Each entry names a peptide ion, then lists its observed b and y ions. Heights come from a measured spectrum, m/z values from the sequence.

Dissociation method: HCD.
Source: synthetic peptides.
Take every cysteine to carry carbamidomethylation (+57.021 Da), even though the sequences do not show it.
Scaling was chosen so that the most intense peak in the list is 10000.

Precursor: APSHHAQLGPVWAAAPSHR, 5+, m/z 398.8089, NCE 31
[169.097,598] b2
[175.119,2305] y1
[200.109,63] y3++
[248.635,3176] y4++
[284.154,912] y5++
[312.178,682] y2
[319.672,215] y6++
[355.191,441] y7++
[365.175,1685] b7++
[399.210,10000] y3
[421.717,490] b8++
[448.230,76] y8++
[450.228,3474] b9++
[496.263,4990] y4
[498.754,771] b10++
[530.247,504] b5
[548.288,376] b11++
[567.300,1583] y5
[601.284,449] b6
[638.337,1658] y6
[640.331,94] y18+++
[709.374,1100] y7
[729.343,646] b7
[842.427,181] b8
[899.448,1233] b9

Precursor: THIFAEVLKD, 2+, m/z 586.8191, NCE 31
[239.114,10000] b2
[262.140,4163] y2
[350.177,107] b6++
[352.198,4561] b3
[375.224,1542] y3
[399.711,64] b7++
[456.253,40] b8++
[474.292,656] y4
[499.266,872] b4
[536.295,1454] y9++
[570.303,1133] b5
[603.335,382] y5
[674.372,754] y6
[699.346,3748] b6
[798.414,4033] b7
[821.440,2834] y7
[911.499,1364] b8
[934.524,4021] y8

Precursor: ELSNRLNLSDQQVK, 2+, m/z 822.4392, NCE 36
[147.113,4265] y1
[243.134,990] b2
[246.181,3159] y2
[374.240,533] y3
[470.764,320] b8++
[502.298,614] y4
[600.310,1583] b5
[617.325,433] y5
[704.357,505] y6
[713.394,1084] b6
[827.437,2336] b7
[931.484,355] y8
[940.521,2445] b8
[1027.553,1997] b9
[1044.568,1077] y9
[1142.580,10000] b10
[1270.639,3792] b11
[1398.697,2046] b12

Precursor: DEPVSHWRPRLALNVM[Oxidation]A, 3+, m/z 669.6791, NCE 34
[237.090,5718] y2
[245.077,5117] b2
[336.159,652] y3
[342.130,778] b3
[441.198,171] b4
[630.815,185] b10++
[671.874,295] y11++
[740.404,414] y12++
[747.407,282] y7
[779.418,1954] b13++
[783.920,1304] y13++
[833.454,1092] y14++
[836.439,10000] b14++
[881.980,5728] y15++
[885.974,2856] b15++
[959.491,306] b16++
[1000.561,206] y9

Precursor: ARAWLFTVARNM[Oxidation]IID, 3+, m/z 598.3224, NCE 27
[134.045,956] y1
[247.129,1372] y2
[373.211,262] b6++
[598.346,10000] b5
[643.859,426] b11++
[717.377,2859] b12++
[745.414,710] b6
[773.919,4534] b13++
[830.461,518] b14++
[846.462,389] b7

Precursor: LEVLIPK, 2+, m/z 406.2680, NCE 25
[147.113,2117] y1
[243.134,6309] b2
[244.166,1271] y2
[342.202,3062] b3
[357.250,9609] y3
[455.286,643] b4
[470.334,10000] y4
[698.445,1986] y6

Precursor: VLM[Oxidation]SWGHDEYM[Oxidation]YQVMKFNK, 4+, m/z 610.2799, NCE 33
[147.113,7900] y1
[213.160,10000] b2
[261.156,5327] y2
[334.183,606] y5++
[408.224,5947] y3
[529.279,1903] y8++
[536.232,944] b9++
[536.319,6035] y4
[667.360,8770] y5
[693.641,2443] y16+++
[742.653,2571] y17+++
[766.428,9961] y6
[894.487,3425] y7
[903.403,2527] y14++
[1057.550,3240] y8